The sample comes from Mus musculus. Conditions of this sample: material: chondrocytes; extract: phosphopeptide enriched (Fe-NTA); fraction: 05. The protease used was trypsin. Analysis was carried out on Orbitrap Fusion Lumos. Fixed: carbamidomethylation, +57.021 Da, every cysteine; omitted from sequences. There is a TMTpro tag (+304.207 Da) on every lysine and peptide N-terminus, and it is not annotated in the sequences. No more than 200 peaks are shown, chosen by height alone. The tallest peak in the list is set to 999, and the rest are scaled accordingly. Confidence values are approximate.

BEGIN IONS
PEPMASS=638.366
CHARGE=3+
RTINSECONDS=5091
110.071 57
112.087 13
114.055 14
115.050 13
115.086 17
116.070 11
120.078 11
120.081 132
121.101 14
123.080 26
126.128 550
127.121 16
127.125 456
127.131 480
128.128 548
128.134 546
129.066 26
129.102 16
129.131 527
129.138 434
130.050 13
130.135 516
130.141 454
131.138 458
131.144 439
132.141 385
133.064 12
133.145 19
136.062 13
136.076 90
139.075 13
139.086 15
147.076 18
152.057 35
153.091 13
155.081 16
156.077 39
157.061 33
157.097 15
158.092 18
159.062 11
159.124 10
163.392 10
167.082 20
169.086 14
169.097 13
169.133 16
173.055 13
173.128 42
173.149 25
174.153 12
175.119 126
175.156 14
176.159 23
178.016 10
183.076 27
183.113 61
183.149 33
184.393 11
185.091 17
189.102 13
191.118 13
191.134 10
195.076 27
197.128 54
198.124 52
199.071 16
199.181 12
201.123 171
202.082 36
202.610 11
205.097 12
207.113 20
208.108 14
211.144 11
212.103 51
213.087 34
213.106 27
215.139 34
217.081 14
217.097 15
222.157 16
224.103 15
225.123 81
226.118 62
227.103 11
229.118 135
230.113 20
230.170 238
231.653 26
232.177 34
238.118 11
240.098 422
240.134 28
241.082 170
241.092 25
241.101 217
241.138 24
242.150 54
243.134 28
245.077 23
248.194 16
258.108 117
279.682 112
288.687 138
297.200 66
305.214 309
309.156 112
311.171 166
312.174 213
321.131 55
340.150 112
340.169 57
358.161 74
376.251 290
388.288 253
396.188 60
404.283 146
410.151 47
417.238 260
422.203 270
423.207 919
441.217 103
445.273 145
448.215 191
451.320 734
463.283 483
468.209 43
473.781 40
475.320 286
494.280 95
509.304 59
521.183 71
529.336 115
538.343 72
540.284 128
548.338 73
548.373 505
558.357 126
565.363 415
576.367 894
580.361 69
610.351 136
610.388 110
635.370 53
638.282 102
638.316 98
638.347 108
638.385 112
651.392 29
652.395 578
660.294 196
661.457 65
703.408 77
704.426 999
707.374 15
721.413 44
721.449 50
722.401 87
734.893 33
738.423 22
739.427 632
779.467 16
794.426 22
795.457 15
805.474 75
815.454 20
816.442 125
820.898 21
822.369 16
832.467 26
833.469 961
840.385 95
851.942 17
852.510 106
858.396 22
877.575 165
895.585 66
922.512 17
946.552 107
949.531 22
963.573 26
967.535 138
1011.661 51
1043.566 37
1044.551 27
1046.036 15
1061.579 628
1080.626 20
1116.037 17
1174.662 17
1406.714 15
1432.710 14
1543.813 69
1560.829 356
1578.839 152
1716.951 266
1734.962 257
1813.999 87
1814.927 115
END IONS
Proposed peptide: ASLQELDLSSNK
How sure: 99%
Other contenders: -
PTMs: only the fixed ones
Chemical formula: C70[13C]14H143N17[15N]4O28
Share of listed intensity explained: 62%
Cleavages seen: 11 of 11
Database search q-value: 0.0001
Protein: Ribonuclease inhibitor (Rnh1, Q91VI7)
Protein positions: 222-233
Measured neutral mass: 1912.076 Da
Order not fixed by the main ion series: none
Fragment matches: 126.128 [reporter ion], 127.121 [reporter ion], 127.125 [reporter ion], 127.131 [reporter ion], 128.128 [reporter ion], 128.134 [reporter ion], 129.131 [reporter ion], 129.138 [reporter ion], 130.135 [reporter ion], 130.141 [reporter ion], 131.138 [reporter ion], 131.144 [reporter ion], 132.141 [reporter ion], 133.145 [reporter ion], 173.128 [internal SL-CO], 183.113 [internal SL-H2O], 201.123 [internal SL], 202.082 [internal SN], 215.139 [internal EL-CO], 225.123 [internal EL-H2O], 229.118 [internal LD], 230.113 [internal QE-CO], 240.098 [internal QE-H2O], 242.150 [internal LQ], 243.134 [internal EL], 258.108 [internal QE], 305.214 [cleaved tag], 340.150 [internal ELD-H2O], 358.161 [internal ELD], 376.251 [b1+], 445.273 [b2-H2O+], 451.320 [y1+], 463.283 [b2+], 548.338 [y2-NH3+], 548.373 [a3+], 558.357 [b3-H2O+], 565.363 [y2+], 576.367 [b3+], 635.370 [y3-NH3+], 652.395 [y3+], 704.426 [b4+], 721.413 [y4-H2O+], 722.401 [y4-NH3+], 739.427 [y4+], 805.474 [a5+], 815.454 [b5-H2O+], 816.442 [b5-NH3+], 833.469 [b5+], 852.510 [y5+], 946.552 [b6+], 949.531 [y6-H2O+], 967.535 [y6+], 1043.566 [b7-H2O+], 1044.551 [b7-NH3+], 1061.579 [b7+], 1080.626 [y7+], 1174.662 [b8+]